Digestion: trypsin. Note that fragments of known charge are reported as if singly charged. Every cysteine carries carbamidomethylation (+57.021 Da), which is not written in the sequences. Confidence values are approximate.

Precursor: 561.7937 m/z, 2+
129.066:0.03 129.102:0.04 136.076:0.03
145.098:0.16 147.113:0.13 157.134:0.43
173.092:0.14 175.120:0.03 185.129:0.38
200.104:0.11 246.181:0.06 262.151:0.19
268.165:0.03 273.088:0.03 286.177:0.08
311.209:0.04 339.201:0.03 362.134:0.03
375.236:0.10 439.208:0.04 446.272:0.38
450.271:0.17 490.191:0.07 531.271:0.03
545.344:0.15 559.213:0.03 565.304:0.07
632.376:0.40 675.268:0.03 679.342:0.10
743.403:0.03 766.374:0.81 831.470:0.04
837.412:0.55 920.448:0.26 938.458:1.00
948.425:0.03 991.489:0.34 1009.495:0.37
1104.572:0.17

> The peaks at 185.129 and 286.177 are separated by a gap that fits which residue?
Subtraction gives 101.048, which matches the residue mass of threonine (T) (101.048).

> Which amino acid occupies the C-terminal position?
K, that is, lysine.

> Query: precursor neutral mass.
From (m/z − 1.00728) × 2 we get 1121.573 Da.

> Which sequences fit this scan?
LATASNDGFVK - high

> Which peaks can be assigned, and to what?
{"147.113": "y1", "246.181": "y2", "450.271": "y4", "565.304": "y5", "679.342": "y6", "766.374": "y7", "837.412": "y8", "938.458": "y9", "1009.495": "y10", "185.129": "b2", "286.177": "b3", "129.102": "y1-H2O", "920.448": "y9-H2O", "991.489": "y10-H2O", "268.165": "b3-H2O", "339.201": "b4-H2O", "157.134": "a2", "145.098": "int(AT-CO)", "173.092": "int(AT)"}

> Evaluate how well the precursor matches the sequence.
The deviation from the calculated m/z of 561.7931 is +1.0 ppm.

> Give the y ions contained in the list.
y1, y2, y4, y5, y6, y7, y8, y9 and y10.

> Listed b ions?
b2 and b3.

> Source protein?
WD repeat-containing protein 61 isoform X2 (LOC113503531, A0A7E5WLY9, Trichoplusia ni), residues 215 to 225.